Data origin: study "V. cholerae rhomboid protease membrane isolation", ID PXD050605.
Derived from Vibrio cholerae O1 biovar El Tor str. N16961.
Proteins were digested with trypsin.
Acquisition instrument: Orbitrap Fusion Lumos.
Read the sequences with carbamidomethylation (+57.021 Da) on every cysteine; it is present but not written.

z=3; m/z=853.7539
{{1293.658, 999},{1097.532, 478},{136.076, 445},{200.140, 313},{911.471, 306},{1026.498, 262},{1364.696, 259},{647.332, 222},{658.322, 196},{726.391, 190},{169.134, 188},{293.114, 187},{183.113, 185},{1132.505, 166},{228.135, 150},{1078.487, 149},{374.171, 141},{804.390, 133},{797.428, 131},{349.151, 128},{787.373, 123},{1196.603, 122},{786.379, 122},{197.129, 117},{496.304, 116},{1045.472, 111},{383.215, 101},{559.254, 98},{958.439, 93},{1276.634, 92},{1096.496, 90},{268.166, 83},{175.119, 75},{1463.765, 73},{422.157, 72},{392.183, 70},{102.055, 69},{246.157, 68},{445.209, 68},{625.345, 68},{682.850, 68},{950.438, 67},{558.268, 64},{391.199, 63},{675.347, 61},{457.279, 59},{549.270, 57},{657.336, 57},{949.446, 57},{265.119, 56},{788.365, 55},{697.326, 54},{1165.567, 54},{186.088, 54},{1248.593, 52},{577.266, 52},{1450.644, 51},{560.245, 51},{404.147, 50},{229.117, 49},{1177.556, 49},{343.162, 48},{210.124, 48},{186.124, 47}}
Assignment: QVYANVEYEVAPVADNATELHAR - 0.99
Precursor error: -0.1 ppm
Explained intensity: 86%
Annotation: 1293.658 [y12], 1097.532 [y10], 136.076 [immonium Y], 200.140 [a2], 911.471 [y8], 1026.498 [y9], 1364.696 [y13], 647.332 [y12²⁺], 658.322 [b6-NH3], 726.391 [y6], 169.134 [internal PV-CO], 293.114 [internal EY], 228.135 [b2], 1078.487 [b9-H2O], 374.171 [b3-NH3], 804.390 [b7], 797.428 [y7], 349.151 [internal YAN], 1196.603 [y11], 786.379 [b7-H2O], 197.129 [internal PV], 496.304 [y4], 383.215 [y3], 559.254 [b5-NH3], 1276.634 [y12-NH3], 1096.496 [b9], 268.166 [internal VAP], 175.119 [y1], 1463.765 [y14], 422.157 [internal EYE], 392.183 [internal VEY], 102.055 [immonium E], 246.157 [y2], 445.209 [b4-NH3], 625.345 [y5], 682.850 [y13²⁺], 558.268 [b5-H2O], 391.199 [b3], 675.347 [b6], 549.270 [y10²⁺], 657.336 [b6-H2O], 949.446 [b8-H2O], 265.119 [internal EY-CO], 186.088 [internal AN], 1248.593 [b11-H2O], 404.147 [internal EYE-H2O], 229.117 [internal VE], 1177.556 [b10-H2O], 343.162 [internal NVE], 210.124 [b2-H2O]
Further peaks fit a co-eluting peptide: GSLGGGFSSGGFSGGSFSR [z=2] - 697.326 [y7], 958.439 [y10], 1045.472 [y11], 1132.505 [y12], 1450.644 [y16]